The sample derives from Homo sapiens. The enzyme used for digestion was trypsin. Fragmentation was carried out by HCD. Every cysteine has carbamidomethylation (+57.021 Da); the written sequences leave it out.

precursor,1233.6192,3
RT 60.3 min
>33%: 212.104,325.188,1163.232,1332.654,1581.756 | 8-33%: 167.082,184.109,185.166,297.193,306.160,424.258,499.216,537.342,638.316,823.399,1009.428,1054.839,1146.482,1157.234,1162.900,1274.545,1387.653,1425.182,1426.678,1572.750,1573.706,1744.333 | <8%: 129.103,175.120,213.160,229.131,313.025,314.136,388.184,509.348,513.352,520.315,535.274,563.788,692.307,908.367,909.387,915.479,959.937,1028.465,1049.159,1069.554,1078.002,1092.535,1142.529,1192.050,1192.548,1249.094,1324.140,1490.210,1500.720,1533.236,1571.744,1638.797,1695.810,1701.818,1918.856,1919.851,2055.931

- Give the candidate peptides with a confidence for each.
  VIPNLPSEGQPALVEVHSMEALLQHTSEQEEMR - 0.99

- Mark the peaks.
  175.12 -> y1 | 306.16 -> y2 | 692.31 -> y5 | 908.37 -> y7 | 1009.43 -> y8 | 1146.48 -> y9 | 1274.55 -> y10 | 1387.65 -> y11 | 1500.72 -> y12 | 1571.74 -> y13 | 1918.86 -> y16 | 959.94 -> y16++ | 2055.93 -> y17 | 1028.47 -> y17++ | 1078.00 -> y18++ | 1142.53 -> y19++ | 1192.05 -> y20++ | 1332.65 -> y23++ | 1425.18 -> y25++ | 1533.24 -> y27++ | 1581.76 -> y28++ | 1162.90 -> y31+++ | 213.16 -> b2 | 424.26 -> b4 | 537.34 -> b5 | 1324.14 -> y23-NH3++ | 1572.75 -> y28-H2O++ | 520.32 -> b5-NH3 | 185.17 -> a2 | 509.35 -> a5 | 184.11 -> PN-CO internal | 212.10 -> PN internal | 314.14 -> PSE internal | 325.19 -> IPN internal | 499.22 -> PSEGQ internal | 638.32 -> PNLPSE internal | 1163.23 -> y31+++ isotope | 1192.55 -> y20++ isotope | 1919.85 -> y16 isotope